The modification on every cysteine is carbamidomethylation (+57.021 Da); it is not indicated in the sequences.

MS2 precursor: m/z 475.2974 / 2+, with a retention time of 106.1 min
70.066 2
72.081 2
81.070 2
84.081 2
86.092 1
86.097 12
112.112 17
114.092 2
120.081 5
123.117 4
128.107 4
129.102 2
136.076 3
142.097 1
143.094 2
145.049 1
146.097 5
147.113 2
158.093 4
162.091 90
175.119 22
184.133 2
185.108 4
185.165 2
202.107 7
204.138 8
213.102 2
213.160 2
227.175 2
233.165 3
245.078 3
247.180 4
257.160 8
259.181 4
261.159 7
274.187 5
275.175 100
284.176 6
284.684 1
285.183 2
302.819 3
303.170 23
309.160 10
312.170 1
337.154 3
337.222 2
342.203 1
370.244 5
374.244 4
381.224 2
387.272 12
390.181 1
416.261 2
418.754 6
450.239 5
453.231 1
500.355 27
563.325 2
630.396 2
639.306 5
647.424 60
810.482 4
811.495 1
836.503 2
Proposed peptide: (+26)-IYFLLVR (confidence 65%)
Interpreted peaks: 72.081 -> V immonium, 86.097 -> L/I immonium, 112.112 -> a(1), 120.081 -> F immonium, 136.076 -> Y immonium, 158.093 -> y(1)-NH3, 175.119 -> y(1), 185.165 -> int LV-CO, 213.160 -> int LV, 227.175 -> int LL, 233.165 -> int FL-CO, 257.160 -> y(2)-NH3, 261.159 -> int FL, 274.187 -> y(2), 275.175 -> a(2), 303.170 -> b(2), 370.244 -> y(3)-NH3, 374.244 -> int FLL, 387.272 -> y(3), 450.239 -> b(3), 500.355 -> y(4), 563.325 -> b(4), 630.396 -> y(5)-NH3, 647.424 -> y(5), 810.482 -> y(6)

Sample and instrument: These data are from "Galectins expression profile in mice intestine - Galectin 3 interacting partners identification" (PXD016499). The sample originates from Mus musculus. Recorded for this sample: strain: C57BL/6; material: jejunum enterocytes. Digestion of the proteins employed trypsin. Fragmentation: HCD.